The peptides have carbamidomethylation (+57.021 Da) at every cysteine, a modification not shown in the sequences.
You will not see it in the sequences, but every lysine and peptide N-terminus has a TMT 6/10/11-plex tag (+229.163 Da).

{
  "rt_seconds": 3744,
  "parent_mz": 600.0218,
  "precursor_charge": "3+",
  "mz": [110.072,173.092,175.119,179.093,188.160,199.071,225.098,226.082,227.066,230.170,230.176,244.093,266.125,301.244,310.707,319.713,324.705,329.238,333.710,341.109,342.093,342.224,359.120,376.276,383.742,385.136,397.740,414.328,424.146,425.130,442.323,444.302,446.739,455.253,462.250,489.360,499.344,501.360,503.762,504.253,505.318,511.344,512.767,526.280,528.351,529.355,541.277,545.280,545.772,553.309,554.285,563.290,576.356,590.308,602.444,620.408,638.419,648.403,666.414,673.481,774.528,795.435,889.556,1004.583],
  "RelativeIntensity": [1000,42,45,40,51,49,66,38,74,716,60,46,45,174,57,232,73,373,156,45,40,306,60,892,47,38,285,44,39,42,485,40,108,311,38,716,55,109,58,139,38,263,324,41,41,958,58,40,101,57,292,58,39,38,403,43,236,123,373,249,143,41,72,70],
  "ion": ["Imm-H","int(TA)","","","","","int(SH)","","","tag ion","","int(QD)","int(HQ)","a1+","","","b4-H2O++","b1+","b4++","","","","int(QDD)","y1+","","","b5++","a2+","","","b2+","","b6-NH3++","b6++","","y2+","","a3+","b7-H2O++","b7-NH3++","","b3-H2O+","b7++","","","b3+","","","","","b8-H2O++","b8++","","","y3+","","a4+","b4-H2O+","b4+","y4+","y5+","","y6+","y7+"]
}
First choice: VLSHQDDTALLK [0.99]
Calculated mass: 1797.0402 Da; Precursor mass error: +1.9 ppm; Share of listed intensity explained: 83%; From protein: Cullin-5 (CUL5, Q93034)

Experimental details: Organism: Homo sapiens. Methanol/chloroform precipitation, urea lysis, LysC/trypsin digestion, C18 SepPak desalting, TMT labelling, pooling, high-pH reversed-phase fractionation (8 fractions); Q Exactive HF. Conditions of this sample: run type: fraction series; material: cells; fraction: 4. Proteolysis was carried out with trypsin. Mass spectrometer Q Exactive HF, fragmentation HCD.